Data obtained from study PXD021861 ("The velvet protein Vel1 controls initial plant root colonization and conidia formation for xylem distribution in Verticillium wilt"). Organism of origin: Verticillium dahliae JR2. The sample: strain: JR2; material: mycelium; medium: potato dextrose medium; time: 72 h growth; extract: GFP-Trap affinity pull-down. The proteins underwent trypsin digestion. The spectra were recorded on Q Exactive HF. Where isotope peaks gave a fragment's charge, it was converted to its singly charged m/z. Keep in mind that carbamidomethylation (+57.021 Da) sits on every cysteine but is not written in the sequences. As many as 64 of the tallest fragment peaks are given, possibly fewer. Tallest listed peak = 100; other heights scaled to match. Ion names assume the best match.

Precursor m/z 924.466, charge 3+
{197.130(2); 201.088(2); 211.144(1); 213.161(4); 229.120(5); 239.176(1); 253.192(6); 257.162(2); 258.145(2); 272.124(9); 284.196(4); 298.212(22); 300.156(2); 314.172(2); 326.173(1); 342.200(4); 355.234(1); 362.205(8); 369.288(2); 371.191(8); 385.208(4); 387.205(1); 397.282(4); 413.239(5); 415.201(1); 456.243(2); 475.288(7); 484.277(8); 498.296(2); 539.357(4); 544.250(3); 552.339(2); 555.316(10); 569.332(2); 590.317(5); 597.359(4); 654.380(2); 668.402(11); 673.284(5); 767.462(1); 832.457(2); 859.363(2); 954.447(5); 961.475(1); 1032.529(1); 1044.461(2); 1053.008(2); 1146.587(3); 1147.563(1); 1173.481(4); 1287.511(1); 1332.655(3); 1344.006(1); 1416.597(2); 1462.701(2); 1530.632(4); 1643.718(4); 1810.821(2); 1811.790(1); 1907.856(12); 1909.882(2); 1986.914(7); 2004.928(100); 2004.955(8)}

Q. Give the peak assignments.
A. y3 362.21, y4 475.29, y5 590.32, y7 832.46, y9 1032.53, y10 1146.59, y11 1332.66, y15 1810.82, y16 1907.86, y16++ 954.45, y17 2004.93, b3 298.21, b4 397.28, b6 597.36, b7 668.40, b8 767.46, y2-H2O 257.16, y2-NH3 258.15, y17-H2O 1986.91, a4 369.29, int VP 197.13, int EA 201.09, int LV 213.16, int VE 229.12, int EAA 272.12, int ALV 284.20, int VEA 300.16, int LVE 342.20, int VEAA 371.19, int ALVE 413.24, int PPGY 415.20, int PPGYEE 673.28

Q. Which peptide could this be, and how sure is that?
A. LALVEAAVPPGYEEWNAENKDLSQK (0.99)

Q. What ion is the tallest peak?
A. Peak m/z 2004.928 -> y17: the last 17 residues (PPGYEEWNAENKDLSQK), charge 1+.

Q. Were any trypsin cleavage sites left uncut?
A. Count: 1. Location: after K20.

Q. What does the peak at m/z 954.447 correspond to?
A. m/z: 954.447 | Ion: y16++ | Description: the last 16 residues (PGYEEWNAENKDLSQK), charge 2+